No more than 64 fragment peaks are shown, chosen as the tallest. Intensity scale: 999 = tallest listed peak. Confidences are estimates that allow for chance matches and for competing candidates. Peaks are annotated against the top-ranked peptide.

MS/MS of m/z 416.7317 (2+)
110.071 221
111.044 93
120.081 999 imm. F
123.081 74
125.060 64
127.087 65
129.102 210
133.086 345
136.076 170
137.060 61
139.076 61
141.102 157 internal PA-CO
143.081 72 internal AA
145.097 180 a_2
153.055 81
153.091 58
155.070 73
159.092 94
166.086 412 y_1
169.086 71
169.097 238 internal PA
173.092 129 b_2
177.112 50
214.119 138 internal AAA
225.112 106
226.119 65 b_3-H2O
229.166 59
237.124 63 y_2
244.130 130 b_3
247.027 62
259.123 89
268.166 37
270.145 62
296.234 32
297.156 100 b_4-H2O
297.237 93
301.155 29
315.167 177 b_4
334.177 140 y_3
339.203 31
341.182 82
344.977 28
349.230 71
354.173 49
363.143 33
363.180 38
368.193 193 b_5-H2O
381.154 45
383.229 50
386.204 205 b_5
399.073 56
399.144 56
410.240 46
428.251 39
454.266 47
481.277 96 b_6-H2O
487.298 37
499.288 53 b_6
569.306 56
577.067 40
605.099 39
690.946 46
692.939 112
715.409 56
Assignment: TAAAALPAF, 99%
Modified residues: none
Theoretical neutral mass: 831.4491 Da
Precursor error: -0.2 ppm
Share of listed intensity explained: 51%
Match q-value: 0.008
Organism: Homo sapiens
Measured neutral mass: 831.449 Da
Order taken from the database: T1-A2

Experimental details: The biological material was derived from Homo sapiens. Recorded for this sample: material: lung tumor tissue; clinical group: non-small cell lung carcinoma; extract: MHC class I immunoprecipitation (W6/32), eluted peptides. No protease step here; the peptides were measured undigested. Mass spectrometer used: orbitrap.